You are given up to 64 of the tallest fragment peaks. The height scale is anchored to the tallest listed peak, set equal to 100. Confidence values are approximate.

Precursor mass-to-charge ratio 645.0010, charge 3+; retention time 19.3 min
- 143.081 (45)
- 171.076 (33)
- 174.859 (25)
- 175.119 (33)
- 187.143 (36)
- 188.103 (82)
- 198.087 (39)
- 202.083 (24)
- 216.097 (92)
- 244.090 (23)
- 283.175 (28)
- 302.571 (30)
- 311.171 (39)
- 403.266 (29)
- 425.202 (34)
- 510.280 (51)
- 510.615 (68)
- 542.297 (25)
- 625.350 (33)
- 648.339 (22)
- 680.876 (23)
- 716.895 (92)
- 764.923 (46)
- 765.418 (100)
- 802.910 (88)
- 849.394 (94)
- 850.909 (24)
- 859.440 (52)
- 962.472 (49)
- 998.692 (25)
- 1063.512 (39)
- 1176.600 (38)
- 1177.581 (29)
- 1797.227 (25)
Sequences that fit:
* NTINEGKLTISDEDKQK - 0.90
Mods: none
Formula: C80H137N23O32
Monoisotopic mass: 1931.9800 Da
Protein match: Endoplasmic reticulum chaperone BIP (ASPBRDRAFT_54786, A0A1L9UND1)
Protein positions: 549-565
Stretches of unproven order: N1-T2, N4-K7, S11-D14, K15-K17
Assigned peaks: 188.103 is a2 | 198.087 is b2-H2O | 216.097 is b2 | 244.090 is internal NE | 311.171 is b3-H2O | 403.266 is y3 | 425.202 is y7^2 | 802.910 is y14^2 | 849.394 is y7 | 859.440 is y15^2 | 962.472 is y8 | 1063.512 is y9 | 1176.600 is y10

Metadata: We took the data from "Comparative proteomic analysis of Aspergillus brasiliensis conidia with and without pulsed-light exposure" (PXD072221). The sample material stems from Aspergillus brasiliensis CBS 101740. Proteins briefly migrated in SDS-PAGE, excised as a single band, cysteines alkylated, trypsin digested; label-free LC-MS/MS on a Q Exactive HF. Sample conditions: strain: CBS 101740; material: conidia; treatment: pulsed light; dose: 1.24 J/cm2. The sample was digested using trypsin. Which instrument? Q Exactive HF.